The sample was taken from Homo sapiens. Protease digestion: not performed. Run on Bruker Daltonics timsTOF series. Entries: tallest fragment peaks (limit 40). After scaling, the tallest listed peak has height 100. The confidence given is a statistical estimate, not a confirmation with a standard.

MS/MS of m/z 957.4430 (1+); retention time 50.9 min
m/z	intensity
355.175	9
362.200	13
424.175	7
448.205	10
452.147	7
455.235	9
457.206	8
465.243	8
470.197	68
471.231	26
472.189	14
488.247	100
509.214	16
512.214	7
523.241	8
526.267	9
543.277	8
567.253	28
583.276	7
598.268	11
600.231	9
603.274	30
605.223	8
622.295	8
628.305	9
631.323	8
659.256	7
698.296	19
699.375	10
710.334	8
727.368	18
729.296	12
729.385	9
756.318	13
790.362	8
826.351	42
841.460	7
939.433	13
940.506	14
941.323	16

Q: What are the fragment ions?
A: 488.247 is y5; 603.274 is y6 +D; 355.175 is b3 +PAW; 470.197 is b4 +D; 567.253 is b5 +P; 698.296 is b6 +M; 826.351 is b8 +GA; 939.433 is p-H2O

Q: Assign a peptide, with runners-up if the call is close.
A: PAWDPMGAL, probability 99%